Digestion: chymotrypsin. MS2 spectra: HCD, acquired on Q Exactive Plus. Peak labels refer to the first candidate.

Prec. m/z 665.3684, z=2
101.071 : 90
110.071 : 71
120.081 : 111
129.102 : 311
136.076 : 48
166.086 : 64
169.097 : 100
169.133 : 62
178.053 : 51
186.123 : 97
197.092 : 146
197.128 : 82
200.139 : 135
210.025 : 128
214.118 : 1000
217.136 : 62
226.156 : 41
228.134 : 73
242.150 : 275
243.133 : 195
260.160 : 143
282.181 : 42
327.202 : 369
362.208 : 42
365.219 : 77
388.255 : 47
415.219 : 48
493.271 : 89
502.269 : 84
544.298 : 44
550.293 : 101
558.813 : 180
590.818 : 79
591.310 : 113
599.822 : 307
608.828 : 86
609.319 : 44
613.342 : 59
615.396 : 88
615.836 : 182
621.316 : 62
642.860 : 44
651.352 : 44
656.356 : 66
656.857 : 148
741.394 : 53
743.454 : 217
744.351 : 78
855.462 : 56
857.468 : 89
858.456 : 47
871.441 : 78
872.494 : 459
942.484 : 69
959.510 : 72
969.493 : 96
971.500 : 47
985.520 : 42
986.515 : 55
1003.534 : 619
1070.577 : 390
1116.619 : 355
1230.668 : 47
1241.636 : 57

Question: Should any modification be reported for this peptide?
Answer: Nope.

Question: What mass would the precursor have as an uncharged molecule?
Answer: Multiplying (m/z − 1.00728) by 2 gives a neutral mass of 1328.722 Da.

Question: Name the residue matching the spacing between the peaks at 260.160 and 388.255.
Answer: Difference 128.095, in line with lysine (K) (residue mass 128.095).

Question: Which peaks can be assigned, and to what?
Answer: y2 +QL 260.160; y3 +K 388.255; y5 +RA 615.396; y6 +Q 743.454; y7 +E 872.494; y8 +M 1003.534; y8++ 502.269; y9 +L 1116.619; y9++ 558.813; y10 +N 1230.668; y10++ 615.836; b2 +VN 214.118; b3 +L 327.202; b7 871.441; b8 +A 942.484; b9 +K 1070.577; b10++ +Q 599.822; y2-H2O 242.150; y2-NH3 243.133; y7-NH3 855.462; y8-H2O 985.520; y8-NH3 986.515; b2-NH3 197.092; b10-H2O++ 590.818; b10-NH3++ 591.310; a2 186.123; precursor-NH3++ 656.857; int. AK 200.139; int. NL 228.134; immonium Q 101.071

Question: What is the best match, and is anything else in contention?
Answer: VNLMEQRAKQL [near certain, 99%]

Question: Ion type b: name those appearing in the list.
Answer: b2, b3, b7, b8, b9 and b10.

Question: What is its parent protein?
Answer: 1-phosphatidylinositol 4,5-bisphosphate phosphodiesterase beta-1 (PLCB1, Q9NQ66), residues 817 to 827.

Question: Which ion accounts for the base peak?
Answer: The ion observed at m/z 214.118 is b2. It represents the first 2 residues (VN), charge 1+.